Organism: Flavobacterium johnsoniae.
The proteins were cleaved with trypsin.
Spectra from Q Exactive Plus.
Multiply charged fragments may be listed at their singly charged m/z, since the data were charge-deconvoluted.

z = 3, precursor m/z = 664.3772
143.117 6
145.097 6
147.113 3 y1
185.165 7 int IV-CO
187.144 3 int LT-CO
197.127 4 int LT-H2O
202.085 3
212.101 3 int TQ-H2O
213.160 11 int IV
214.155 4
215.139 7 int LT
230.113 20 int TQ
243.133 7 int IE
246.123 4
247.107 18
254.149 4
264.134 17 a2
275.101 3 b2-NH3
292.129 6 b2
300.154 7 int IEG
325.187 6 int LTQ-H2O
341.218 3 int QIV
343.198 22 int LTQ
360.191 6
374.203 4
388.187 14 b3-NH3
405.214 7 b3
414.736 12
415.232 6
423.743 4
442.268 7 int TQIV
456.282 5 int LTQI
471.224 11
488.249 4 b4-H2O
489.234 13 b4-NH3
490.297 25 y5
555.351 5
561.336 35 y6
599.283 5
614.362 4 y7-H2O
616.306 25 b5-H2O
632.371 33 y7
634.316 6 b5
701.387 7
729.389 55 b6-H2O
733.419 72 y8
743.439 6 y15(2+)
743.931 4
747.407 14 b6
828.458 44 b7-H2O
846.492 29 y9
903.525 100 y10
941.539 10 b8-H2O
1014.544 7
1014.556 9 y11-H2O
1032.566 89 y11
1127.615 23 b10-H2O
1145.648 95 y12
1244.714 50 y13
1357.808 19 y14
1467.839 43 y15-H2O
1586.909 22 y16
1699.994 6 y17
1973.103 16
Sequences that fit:
* QYLTQIVIEGITAAGGTKK: 99%
Modifications: none
Elemental formula: C89H151N23O28
Theoretical neutral mass: 1990.1099 Da
Precursor error: -0.1 ppm
Intensity explained: 88%
Bonds covered: 14 of 18
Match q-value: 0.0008
Protein match: Large ribosomal subunit protein bL21 (rplU, A5FJP5)
Residues: 91-109
Species: Flavobacterium johnsoniae
Stretches of unproven order: Q1-Y2, G15-K18